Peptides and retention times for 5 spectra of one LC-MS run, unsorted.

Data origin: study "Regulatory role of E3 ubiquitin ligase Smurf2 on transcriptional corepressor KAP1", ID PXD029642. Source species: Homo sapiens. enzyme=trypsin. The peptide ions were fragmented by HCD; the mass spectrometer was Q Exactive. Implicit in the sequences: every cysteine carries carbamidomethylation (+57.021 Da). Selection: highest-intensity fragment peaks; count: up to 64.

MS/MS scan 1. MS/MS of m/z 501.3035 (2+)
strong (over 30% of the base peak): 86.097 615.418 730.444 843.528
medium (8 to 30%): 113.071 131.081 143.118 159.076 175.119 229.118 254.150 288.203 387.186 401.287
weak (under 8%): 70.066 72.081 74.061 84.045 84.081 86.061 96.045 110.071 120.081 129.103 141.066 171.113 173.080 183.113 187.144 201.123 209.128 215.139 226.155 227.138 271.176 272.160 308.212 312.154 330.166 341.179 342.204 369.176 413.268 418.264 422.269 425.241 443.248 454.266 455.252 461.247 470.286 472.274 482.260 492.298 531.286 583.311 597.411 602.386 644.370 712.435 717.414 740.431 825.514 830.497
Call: GTLDLTLIR (almost certain, 99%)
Peak assignments: 175.119 (y1+), 288.203 (y2+), 401.287 (y3+), 615.418 (y5+), 308.212 (y5++), 730.444 (y6+), 843.528 (y7+), 422.269 (y7++), 159.076 (b2+), 272.160 (b3+), 387.186 (b4+), 271.176 (y2-NH3+), 597.411 (y5-H2O+), 712.435 (y6-H2O+), 825.514 (y7-H2O+), 141.066 (b2-H2O+), 254.150 (b3-H2O+), 369.176 (b4-H2O+), 482.260 (b5-H2O+), 583.311 (b6-H2O+), 131.081 (a2+), 492.298 (precursor-H2O++), 187.144 (int(TL-CO)), 201.123 (int(LD-CO)), 215.139 (int(TL)), 229.118 (int(LD)), 312.154 (int(TLD-H2O)), 330.166 (int(TLD)), 342.204 (int(LDL)), 443.248 (int(TLDL)), 74.061 (immonium T), 86.097 (immonium L/I)
Eluted at 57.7 min

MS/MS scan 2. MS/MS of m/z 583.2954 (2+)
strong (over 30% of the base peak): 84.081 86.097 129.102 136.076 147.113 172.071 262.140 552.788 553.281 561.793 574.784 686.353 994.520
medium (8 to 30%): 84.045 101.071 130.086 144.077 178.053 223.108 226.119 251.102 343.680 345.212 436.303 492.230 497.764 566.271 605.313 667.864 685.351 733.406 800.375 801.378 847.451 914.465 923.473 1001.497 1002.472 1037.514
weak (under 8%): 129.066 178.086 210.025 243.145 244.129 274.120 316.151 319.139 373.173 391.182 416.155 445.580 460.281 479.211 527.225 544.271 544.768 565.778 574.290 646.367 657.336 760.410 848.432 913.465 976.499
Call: (+43.01)-QFNKLTEDK (highly likely, 85%)
Peak assignments: 147.113 (y1+), 262.140 (y2+), 391.182 (y3+), 492.230 (y4+), 605.313 (y5+), 733.406 (y6+), 847.451 (y7+), 994.520 (y8+), 497.764 (y8++), 172.071 (b1+), 319.139 (b2+), 129.102 (y1-H2O+), 130.086 (y1-NH3+), 244.129 (y2-H2O+), 373.173 (y3-H2O+), 416.155 (b3-NH3+), 657.336 (b5-NH3+), 144.077 (a1+), 574.290 (precursor-H2O++), 574.784 (precursor-NH3++), 243.145 (int(NK)), 84.045 (immonium E-H2O), 84.081 (immonium K-NH3), 86.097 (immonium L/I), 101.071 (immonium Q)
Eluted at 38.3 min

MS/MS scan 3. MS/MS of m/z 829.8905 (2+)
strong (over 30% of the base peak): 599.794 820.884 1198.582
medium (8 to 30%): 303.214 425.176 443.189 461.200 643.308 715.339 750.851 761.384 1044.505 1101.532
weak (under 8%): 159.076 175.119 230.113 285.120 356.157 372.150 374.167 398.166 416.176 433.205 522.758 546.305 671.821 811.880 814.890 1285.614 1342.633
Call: SAASGSPGPGEGSAGGEKR (almost certain, 99%)
Peak assignments: 175.119 (y1+), 303.214 (y2+), 546.305 (y5+), 761.384 (y8+), 1044.505 (y11+), 522.758 (y11++), 1101.532 (y12+), 1198.582 (y13+), 599.794 (y13++), 1285.614 (y14+), 643.308 (y14++), 1342.633 (y15+), 671.821 (y15++), 715.339 (y16++), 750.851 (y17++), 159.076 (b2+), 230.113 (b3+), 374.167 (b5+), 461.200 (b6+), 356.157 (b5-H2O+), 443.189 (b6-H2O+), 433.205 (a6+), 820.884 (precursor-H2O++)
Eluted at 15.2 min

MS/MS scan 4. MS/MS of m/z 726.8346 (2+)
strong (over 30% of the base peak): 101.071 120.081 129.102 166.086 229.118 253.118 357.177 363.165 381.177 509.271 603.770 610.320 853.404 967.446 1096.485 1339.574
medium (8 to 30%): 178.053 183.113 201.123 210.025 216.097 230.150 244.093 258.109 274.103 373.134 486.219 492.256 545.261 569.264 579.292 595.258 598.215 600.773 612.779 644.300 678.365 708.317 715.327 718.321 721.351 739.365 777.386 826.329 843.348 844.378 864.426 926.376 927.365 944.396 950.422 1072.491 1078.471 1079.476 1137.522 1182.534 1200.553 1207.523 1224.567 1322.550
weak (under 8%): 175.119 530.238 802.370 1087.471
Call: IDQENNETKQSF (almost certain, 99%)
Peak assignments: 166.086 (y1+), 253.118 (y2+), 381.177 (y3+), 509.271 (y4+), 610.320 (y5+), 739.365 (y6+), 853.404 (y7+), 967.446 (y8+), 1096.485 (y9+), 612.779 (y10++), 1339.574 (y11+), 229.118 (b2+), 357.177 (b3+), 486.219 (b4+), 843.348 (b7+), 944.396 (b8+), 1072.491 (b9+), 1200.553 (b10+), 600.773 (b10++), 644.300 (b11++), 363.165 (y3-H2O+), 721.351 (y6-H2O+), 950.422 (y8-NH3+), 1078.471 (y9-H2O+), 1207.523 (y10-NH3+), 603.770 (y10-H2O++), 1322.550 (y11-NH3+), 826.329 (b7-NH3+), 926.376 (b8-H2O+), 927.365 (b8-NH3+), 1182.534 (b10-H2O+), 201.123 (a2+), 718.321 (precursor-NH3++), 216.097 (int(QS)), 230.150 (int(TK)), 244.093 (int(DQ)), 258.109 (int(QE)), 373.134 (int(DQE)), 101.071 (immonium Q), 120.081 (immonium F), 1079.476 (y9-H2O+ M+1)
Eluted at 28.9 min

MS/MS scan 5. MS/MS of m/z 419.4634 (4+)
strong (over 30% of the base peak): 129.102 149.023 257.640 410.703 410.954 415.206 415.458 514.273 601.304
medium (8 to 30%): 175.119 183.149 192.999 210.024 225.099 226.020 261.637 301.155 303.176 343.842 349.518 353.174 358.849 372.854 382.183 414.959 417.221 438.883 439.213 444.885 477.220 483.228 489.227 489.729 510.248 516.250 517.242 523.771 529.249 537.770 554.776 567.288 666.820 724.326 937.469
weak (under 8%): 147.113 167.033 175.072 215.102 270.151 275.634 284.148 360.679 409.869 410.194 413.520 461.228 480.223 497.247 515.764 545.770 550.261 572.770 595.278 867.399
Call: KVDSHLQEHSPNQR (almost certain, 99%)
Peak assignments: 175.119 (y1+), 303.176 (y2+), 417.221 (y3+), 514.273 (y4+), 257.640 (y4++), 601.304 (y5+), 301.155 (y5++), 867.399 (y7+), 554.776 (y9++), 666.820 (y11++), 444.885 (y11+++), 483.228 (y12+++), 516.250 (y13+++), 567.288 (b5+), 284.148 (b5++), 270.151 (b7+++), 937.469 (b8+), 537.770 (b9++), 358.849 (b9+++), 497.247 (y4-NH3+), 360.679 (y6-H2O++), 489.227 (y8-H2O++), 545.770 (y9-H2O++), 550.261 (b5-NH3+), 275.634 (b5-NH3++), 572.770 (b10-NH3++), 414.959 (precursor-H2O++++), 415.206 (precursor-NH3++++), 215.102 (int(VD)), 225.099 (int(SH)), 415.458 (precursor-NH3++++ M+1), 489.729 (y8-H2O++ M+1)
Eluted at 16.2 min